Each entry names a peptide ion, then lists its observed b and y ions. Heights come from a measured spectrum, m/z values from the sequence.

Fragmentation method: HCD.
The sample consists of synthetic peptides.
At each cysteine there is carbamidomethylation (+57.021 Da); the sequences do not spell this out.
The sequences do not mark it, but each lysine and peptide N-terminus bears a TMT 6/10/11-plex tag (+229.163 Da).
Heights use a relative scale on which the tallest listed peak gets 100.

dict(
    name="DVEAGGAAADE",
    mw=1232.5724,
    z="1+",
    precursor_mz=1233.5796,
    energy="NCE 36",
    peakList={263.0874: (8, "y2"), 345.1971: (92, "b1"), 444.2656: (46, "b2"), 573.3082: (100, "b3"), 644.3453: (45, "b4"), 701.3668: (43, "b5"), 758.3882: (59, "b6"), 829.4253: (48, "b7"), 900.4624: (34, "b8"), 971.4995: (11, "b9"), 1086.5265: (16, "b10")}
)

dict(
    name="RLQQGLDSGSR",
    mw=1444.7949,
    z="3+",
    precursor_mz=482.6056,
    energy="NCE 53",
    peakList={175.1190: (78, "y1"), 193.6393: (22, "b1 2+"), 262.1510: (7, "y2"), 314.2106: (7, "b3 2+"), 319.1725: (15, "y3"), 378.2399: (11, "b4 2+"), 386.2713: (10, "b1"), 406.2045: (100, "y4"), 406.7506: (29, "b5 2+"), 463.2927: (6, "b6 2+"), 499.3554: (39, "b2"), 520.8062: (21, "b7 2+"), 521.2314: (22, "y5"), 627.4139: (9, "b3"), 634.3155: (5, "y6"), 691.3369: (9, "y7"), 755.4725: (4, "b4"), 812.4940: (5, "b5")}
)

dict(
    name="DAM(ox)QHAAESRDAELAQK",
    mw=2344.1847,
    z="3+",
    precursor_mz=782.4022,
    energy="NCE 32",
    peakList={345.1971: (100, "b1"), 376.2757: (77, "y1"), 414.6972: (6, "b5 2+"), 416.2343: (45, "b2"), 450.2158: (9, "b6 2+"), 485.7343: (4, "b7 2+"), 504.3343: (46, "y2"), 550.2556: (4, "b8 2+"), 563.2697: (8, "b3"), 575.3714: (63, "y3"), 580.3353: (15, "y8 2+"), 623.8513: (84, "y9 2+"), 688.4555: (49, "y4"), 691.3282: (12, "b4"), 723.8911: (10, "y11 2+"), 759.4097: (26, "y12 2+"), 817.4981: (19, "y5"), 827.9391: (24, "y13 2+"), 888.5352: (37, "y6"), 891.9684: (21, "y14 2+"), 899.4243: (4, "b6"), 1003.5621: (25, "y7"), 1246.6953: (5, "y9"), 1969.9235: (12, "b16")}
)

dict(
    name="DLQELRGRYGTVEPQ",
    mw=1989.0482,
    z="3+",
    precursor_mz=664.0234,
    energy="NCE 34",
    peakList={147.0764: (33, "y1"), 244.1292: (100, "y2"), 345.1971: (18, "b1"), 373.1718: (1, "y3"), 458.2812: (8, "b2"), 492.7874: (5, "b6 2+"), 586.3398: (14, "b3"), 599.3487: (2, "b8 2+"), 638.3439: (52, "y11 2+"), 680.8804: (1, "b9 2+"), 702.8651: (1, "y12 2+"), 709.3911: (1, "b10 2+"), 715.3824: (30, "b4"), 759.9149: (5, "b11 2+"), 766.8944: (1, "y13 2+"), 809.4492: (4, "b12 2+"), 823.4365: (14, "y14 2+"), 828.4664: (2, "b5"), 873.9705: (11, "b13 2+"), 1006.4952: (3, "y9")}
)

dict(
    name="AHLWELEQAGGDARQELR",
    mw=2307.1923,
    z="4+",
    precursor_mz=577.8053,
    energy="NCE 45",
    peakList={175.1190: (60, "y1"), 219.6367: (9, "b2 2+"), 276.1788: (4, "b3 2+"), 288.2030: (33, "y2"), 301.2073: (54, "b1"), 351.2063: (2, "y5 2+"), 369.2184: (8, "b4 2+"), 386.7249: (34, "y6 2+"), 417.2456: (5, "y3"), 433.7397: (21, "b5 2+"), 438.2662: (100, "b2"), 490.2818: (2, "b6 2+"), 501.2598: (4, "y9 2+"), 536.7783: (7, "y10 2+"), 545.3042: (12, "y4"), 551.3503: (44, "b3"), 600.8076: (4, "y11 2+"), 665.3289: (7, "y12 2+"), 721.8710: (4, "y13 2+"), 737.4296: (10, "b4"), 772.4424: (3, "y6"), 786.3923: (2, "y14 2+"), 866.4722: (7, "b5")}
)

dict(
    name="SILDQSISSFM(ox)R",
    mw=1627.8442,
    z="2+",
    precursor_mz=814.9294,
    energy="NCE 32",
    peakList={175.1190: (26, "y1"), 317.2022: (34, "b1"), 322.1544: (1, "y2"), 430.2863: (33, "b2"), 469.2228: (1, "y3"), 543.3704: (24, "b3"), 556.2548: (2, "y4"), 643.2868: (3, "y5"), 658.3973: (100, "b4"), 756.3709: (2, "y6"), 786.4559: (19, "b5"), 843.4029: (4, "y7"), 873.4879: (24, "b6"), 971.4615: (21, "y8"), 986.5720: (17, "b7"), 1073.6040: (11, "b8"), 1086.4884: (7, "y9"), 1160.6360: (7, "b9"), 1199.5725: (7, "y10"), 1307.7045: (5, "b10"), 1312.6566: (4, "y11"), 1454.7399: (5, "b11")}
)

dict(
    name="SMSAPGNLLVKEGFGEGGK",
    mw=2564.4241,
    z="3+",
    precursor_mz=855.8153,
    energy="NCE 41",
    peakList={317.2022: (73, "b1"), 376.2757: (27, "y1"), 433.2972: (18, "y2"), 448.2427: (58, "b2"), 490.3187: (30, "y3"), 505.2612: (7, "y8 2+"), 535.2748: (100, "b3"), 606.3119: (73, "b4"), 619.3613: (7, "y4"), 676.3827: (20, "y5"), 703.3646: (3, "b5"), 760.3861: (15, "b6"), 778.9654: (2, "b11 2+"), 823.4511: (7, "y6"), 874.4290: (45, "b7"), 880.4726: (17, "y7"), 980.5670: (1, "y15 2+"), 987.5131: (16, "b8"), 1009.5152: (9, "y8"), 1100.5972: (8, "b9"), 1199.6655: (3, "b10"), 1366.7731: (3, "y9"), 1465.8416: (2, "y10")}
)

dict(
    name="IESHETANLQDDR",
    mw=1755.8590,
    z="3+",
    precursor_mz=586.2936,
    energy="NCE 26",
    peakList={175.1190: (15, "y1"), 290.1459: (49, "y2"), 348.6975: (45, "b4 2+"), 405.1729: (7, "y3"), 413.2188: (100, "b5 2+"), 463.7427: (46, "b6 2+"), 472.2969: (14, "b2"), 499.2612: (30, "b7 2+"), 531.2465: (3, "y9 2+"), 533.2314: (20, "y4"), 556.2827: (54, "b8 2+"), 559.3289: (11, "b3"), 612.8247: (26, "b9 2+"), 643.2920: (30, "y11 2+"), 646.3155: (15, "y5"), 676.8540: (8, "b10 2+"), 696.3878: (16, "b4"), 734.3675: (61, "b11 2+"), 760.3584: (30, "y6"), 791.8810: (17, "b12 2+"), 831.3955: (30, "y7"), 932.4432: (59, "y8"), 1061.4858: (18, "y9")}
)